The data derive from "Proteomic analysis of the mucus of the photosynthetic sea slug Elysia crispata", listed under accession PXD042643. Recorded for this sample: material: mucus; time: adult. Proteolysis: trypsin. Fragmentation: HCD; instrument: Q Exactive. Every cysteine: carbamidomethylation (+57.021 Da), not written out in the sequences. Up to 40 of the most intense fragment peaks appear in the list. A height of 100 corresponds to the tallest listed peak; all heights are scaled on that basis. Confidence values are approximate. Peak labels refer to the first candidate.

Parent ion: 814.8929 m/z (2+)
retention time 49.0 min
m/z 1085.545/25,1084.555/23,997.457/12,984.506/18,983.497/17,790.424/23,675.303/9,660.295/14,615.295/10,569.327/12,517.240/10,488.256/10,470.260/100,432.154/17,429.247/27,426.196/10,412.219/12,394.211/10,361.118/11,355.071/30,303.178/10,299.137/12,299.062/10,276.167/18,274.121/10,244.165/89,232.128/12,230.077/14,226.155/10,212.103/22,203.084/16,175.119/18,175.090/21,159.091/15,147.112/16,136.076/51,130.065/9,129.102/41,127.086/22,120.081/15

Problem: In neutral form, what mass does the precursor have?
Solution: Take the m/z, subtract 1.00728, multiply what remains by 2, and you get 1627.771 Da.

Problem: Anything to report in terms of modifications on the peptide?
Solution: No, none.

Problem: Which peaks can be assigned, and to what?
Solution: 129.102 is y1-H2O | 147.112 is y1 | 175.090 is a2 | 203.084 is b2 | 226.155 is y2-H2O | 244.165 is y2 | 361.118 is int MND | 432.154 is b4 | 470.260 is y4 | 569.327 is y5 | 983.497 is y9 | 984.506 is y9 13C | 1084.555 is y10

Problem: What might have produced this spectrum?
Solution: AMNDLTGEDLVPEPK, near certain

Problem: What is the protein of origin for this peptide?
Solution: Cytochrome c oxidase subunit 5A, mitochondrial (RRG08_039794, A0AAE1ARS0), residues 64 to 78.